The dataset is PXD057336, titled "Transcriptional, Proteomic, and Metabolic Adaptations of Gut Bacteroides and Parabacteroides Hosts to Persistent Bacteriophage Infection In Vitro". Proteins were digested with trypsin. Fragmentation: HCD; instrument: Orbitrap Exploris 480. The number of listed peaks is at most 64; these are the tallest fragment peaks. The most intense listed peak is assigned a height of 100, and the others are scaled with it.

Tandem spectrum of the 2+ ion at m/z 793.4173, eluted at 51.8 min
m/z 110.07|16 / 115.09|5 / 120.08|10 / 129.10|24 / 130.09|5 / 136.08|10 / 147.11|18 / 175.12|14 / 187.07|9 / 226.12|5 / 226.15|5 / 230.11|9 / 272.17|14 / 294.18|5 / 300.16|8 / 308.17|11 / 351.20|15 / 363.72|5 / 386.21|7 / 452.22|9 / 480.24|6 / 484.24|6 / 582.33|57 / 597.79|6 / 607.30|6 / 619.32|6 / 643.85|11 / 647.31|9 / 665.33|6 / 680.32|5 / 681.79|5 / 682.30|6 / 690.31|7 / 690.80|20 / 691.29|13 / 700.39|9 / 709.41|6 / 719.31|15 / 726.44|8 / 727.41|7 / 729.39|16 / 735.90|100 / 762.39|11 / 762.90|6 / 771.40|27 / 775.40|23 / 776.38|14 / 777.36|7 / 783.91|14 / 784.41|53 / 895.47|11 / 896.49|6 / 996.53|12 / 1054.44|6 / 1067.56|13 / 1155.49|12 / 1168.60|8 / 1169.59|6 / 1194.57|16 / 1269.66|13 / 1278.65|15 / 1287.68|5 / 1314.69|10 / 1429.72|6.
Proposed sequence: DAITTATGEAIRNPR (confidence 99%)
Modifications: none | Chemical formula: C65H112N22O24 | Precursor error: -1.2 ppm | Bond coverage: 7 of 14 | Taxon: Bacteroides intestinalis | Observed mass: 1584.820 Da
Fragment matches:
m/z 110.07|16 ? / 115.09|5 ? / 120.08|10 ? / 129.10|24 ? / 130.09|5 ? / 136.08|10 ? / 147.11|18 ? / 175.12|14 y1 / 187.07|9 b2 / 226.12|5 ? / 226.15|5 ? / 230.11|9 internal-ATG / 272.17|14 y2 / 294.18|5 ? / 300.16|8 b3 / 308.17|11 ? / 351.20|15 ? / 363.72|5 ? / 386.21|7 y3 / 452.22|9 ? / 480.24|6 ? / 484.24|6 b5-H2O / 582.33|57 ? / 597.79|6 ? / 607.30|6 ? / 619.32|6 ? / 643.85|11 y12++ / 647.31|9 ? / 665.33|6 ? / 680.32|5 ? / 681.79|5 ? / 682.30|6 ? / 690.31|7 ? / 690.80|20 ? / 691.29|13 ? / 700.39|9 y13++ / 709.41|6 y6-NH3 / 719.31|15 ? / 726.44|8 y6 / 727.41|7 ? / 729.39|16 ? / 735.90|100 y14++ / 762.39|11 ? / 762.90|6 ? / 771.40|27 ? / 775.40|23 ? / 776.38|14 ? / 777.36|7 ? / 783.91|14 ? / 784.41|53 parent-H2O++ / 895.47|11 y8-NH3 / 896.49|6 ? / 996.53|12 y9-NH3 / 1054.44|6 ? / 1067.56|13 y10-NH3 / 1155.49|12 ? / 1168.60|8 y11-NH3 / 1169.59|6 ? / 1194.57|16 ? / 1269.66|13 y12-NH3 / 1278.65|15 ? / 1287.68|5 ? / 1314.69|10 ? / 1429.72|6 ?.